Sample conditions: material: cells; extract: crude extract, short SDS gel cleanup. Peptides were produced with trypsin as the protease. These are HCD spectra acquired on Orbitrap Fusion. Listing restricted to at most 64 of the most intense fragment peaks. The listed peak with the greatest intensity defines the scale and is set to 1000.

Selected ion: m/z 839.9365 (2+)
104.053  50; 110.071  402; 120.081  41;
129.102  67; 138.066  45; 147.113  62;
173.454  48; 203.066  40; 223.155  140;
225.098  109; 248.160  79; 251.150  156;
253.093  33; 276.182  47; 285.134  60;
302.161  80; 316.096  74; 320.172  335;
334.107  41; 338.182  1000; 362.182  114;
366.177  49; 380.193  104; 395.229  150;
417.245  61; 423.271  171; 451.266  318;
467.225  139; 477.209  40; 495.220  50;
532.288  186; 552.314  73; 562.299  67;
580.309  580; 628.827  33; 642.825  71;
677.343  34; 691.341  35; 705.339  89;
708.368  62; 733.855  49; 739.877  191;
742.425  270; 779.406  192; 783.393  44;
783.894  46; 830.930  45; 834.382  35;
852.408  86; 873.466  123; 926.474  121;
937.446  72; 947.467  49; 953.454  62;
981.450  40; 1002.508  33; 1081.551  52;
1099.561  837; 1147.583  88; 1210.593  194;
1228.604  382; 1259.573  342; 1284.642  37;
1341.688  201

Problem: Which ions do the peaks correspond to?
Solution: 104.053 imm. M; 110.071 imm. H; 120.081 imm. F; 129.102 y1-H2O; 147.113 y1; 223.155 int(HI-CO); 225.098 int(SH); 248.160 y2; 251.150 int(HI); 285.134 int(HF); 320.172 b3-H2O; 338.182 b3; 362.182 int(HIE-H2O); 380.193 int(HIE); 395.229 y3; 423.271 a4; 451.266 b4; 467.225 int(SHIE); 532.288 y4; 552.314 a5; 562.299 b5-H2O; 580.309 b5; 642.825 b11++; 705.339 int(PEMPLH); 739.877 y12++; 742.425 y6; 783.393 y13++; 783.894 y13++ iso1; 830.930 parent-H2O++; 873.466 y7; 937.446 b8; 1002.508 y8; 1081.551 y9-H2O; 1099.561 y9; 1147.583 b10; 1210.593 y10-H2O; 1228.604 y10; 1284.642 b11; 1341.688 y11

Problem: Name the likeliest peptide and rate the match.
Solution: LSHIEPEMPLHFTK
Confidence: high
Alternative assignments: none in contention